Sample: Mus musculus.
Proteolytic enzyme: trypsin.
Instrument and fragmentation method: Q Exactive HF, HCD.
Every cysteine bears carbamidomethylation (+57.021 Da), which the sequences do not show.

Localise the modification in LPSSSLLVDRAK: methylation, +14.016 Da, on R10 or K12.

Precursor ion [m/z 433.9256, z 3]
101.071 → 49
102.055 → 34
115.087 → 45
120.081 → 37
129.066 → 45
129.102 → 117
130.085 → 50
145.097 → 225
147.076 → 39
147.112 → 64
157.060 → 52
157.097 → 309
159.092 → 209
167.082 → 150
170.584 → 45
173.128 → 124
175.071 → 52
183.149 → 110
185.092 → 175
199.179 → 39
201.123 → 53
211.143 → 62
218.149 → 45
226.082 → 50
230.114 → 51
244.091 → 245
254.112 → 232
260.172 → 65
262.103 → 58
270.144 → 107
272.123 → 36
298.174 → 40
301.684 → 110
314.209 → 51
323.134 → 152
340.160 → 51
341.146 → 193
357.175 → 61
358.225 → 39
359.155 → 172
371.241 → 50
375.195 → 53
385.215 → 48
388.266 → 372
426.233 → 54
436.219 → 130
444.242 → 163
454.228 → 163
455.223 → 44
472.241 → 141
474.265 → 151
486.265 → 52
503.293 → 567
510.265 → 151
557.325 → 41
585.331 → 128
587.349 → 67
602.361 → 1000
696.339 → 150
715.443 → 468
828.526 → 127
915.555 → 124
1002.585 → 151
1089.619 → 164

The observation of y1 at 147.112 and y2 at 218.149 is consistent with R10 and inconsistent with K12. Position of the modification: R10. Written out: LPSSSLLVDR(me)AK.

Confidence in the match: 0.90
Explained peaks: 147.11 y1, 218.15 y2, 388.27 y3, 503.29 y4, 602.36 y5, 301.68 y5^2+, 715.44 y6, 358.23 y6^2+, 828.53 y7, 915.56 y8, 1002.59 y9, 1089.62 y10, 211.14 b2, 298.17 b3, 472.24 b5, 585.33 b6, 129.10 y1-18, 130.09 y1-17, 201.12 y2-17, 371.24 y3-17, 486.27 y4-17, 454.23 b5-18, 183.15 a2, 444.24 a5, 557.33 a6, 147.08 int. SS-28, 157.06 int. SS-18, 157.10 int. PS-28, 167.08 int. PS-18, 175.07 int. SS, 185.09 int. PS, 244.09 int. SSS-18, 254.11 int. PSS-18, 262.10 int. SSS, 272.12 int. PSS, 314.21 int. SLL, 359.16 int. PSSS